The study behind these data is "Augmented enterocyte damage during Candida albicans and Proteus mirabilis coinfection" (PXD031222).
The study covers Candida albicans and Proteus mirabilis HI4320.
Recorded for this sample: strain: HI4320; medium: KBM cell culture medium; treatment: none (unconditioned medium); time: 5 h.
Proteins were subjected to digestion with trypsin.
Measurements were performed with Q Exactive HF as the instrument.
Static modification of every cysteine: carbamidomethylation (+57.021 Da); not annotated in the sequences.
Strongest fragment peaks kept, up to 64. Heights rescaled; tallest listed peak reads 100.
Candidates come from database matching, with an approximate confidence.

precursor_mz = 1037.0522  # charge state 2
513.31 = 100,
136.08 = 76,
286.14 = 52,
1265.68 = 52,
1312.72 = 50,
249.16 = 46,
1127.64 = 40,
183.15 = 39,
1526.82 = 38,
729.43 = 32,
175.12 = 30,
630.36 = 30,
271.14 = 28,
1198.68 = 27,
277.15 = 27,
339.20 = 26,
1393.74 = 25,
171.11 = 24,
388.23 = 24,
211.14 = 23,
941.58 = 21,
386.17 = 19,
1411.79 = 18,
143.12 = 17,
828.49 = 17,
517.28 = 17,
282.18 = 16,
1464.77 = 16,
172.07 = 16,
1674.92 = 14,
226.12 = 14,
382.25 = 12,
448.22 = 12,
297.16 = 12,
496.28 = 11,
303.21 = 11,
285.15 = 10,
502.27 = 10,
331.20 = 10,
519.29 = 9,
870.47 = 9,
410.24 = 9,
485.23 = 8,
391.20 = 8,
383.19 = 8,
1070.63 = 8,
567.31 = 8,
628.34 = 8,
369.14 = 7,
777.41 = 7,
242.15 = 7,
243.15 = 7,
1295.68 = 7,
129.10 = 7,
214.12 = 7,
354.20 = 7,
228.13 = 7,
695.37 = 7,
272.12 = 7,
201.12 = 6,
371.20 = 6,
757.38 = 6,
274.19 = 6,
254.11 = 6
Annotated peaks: 136.08: Imm-Y; 1312.72: y12; 249.16: a2; 1127.64: y10; 1526.82: y14; 729.43: y6; 175.12: y1; 630.36: y5; 271.14: NGV internal; 1198.68: y11; 277.15: b2; 388.23: y3; 941.58: y8; 386.17: NGVD internal; 1411.79: y13; 828.49: y7; 517.28: y4; 172.07: NG internal; 448.22: b4; 285.15: LNG internal; 391.20: b3; 214.12: VN internal; 228.13: LN internal; 272.12: GVD internal; 274.19: y2
Sequence: YLNGVDVNAGELVVLENVR (99%)
From protein: Phosphoglycerate kinase (pgk, B4EUH8)
Organism: Proteus mirabilis
Measured neutral mass: 2072.090 Da
Specificity: one end was not made by the enzyme
Stretches of unproven order: Y1-L2, G10-E11